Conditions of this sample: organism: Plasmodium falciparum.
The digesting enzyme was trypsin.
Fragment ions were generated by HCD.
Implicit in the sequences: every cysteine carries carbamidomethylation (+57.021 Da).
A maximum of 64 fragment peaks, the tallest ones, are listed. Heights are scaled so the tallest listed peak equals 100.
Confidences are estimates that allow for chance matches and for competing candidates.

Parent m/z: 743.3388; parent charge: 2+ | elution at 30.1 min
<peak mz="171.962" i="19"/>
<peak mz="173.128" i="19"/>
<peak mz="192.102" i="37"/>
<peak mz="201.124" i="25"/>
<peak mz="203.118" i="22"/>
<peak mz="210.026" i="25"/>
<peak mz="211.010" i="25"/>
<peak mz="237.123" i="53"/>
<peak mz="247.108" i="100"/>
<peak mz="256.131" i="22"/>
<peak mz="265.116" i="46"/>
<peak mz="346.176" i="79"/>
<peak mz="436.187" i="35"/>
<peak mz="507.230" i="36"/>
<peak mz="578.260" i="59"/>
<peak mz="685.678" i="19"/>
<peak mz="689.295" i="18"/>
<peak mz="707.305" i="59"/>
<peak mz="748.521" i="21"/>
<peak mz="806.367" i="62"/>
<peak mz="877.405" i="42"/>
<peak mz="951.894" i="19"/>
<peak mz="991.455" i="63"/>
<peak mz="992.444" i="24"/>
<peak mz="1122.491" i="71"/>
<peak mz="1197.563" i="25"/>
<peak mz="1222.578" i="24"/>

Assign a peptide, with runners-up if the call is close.
YTVMNAVEAACEK - 0.99

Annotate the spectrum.
y3 +CEK at 436.187, y4 +A at 507.230, y5 +A at 578.260, y6 +E at 707.305, y7 +V at 806.367, y8 +A at 877.405, y9 +N at 991.455, y10 +M at 1122.491, b2 +YT at 265.116, y6-H2O at 689.295, b2-H2O at 247.108, b3-H2O at 346.176, a2 at 237.123, internal-TV-CO at 173.128, internal-TV at 201.124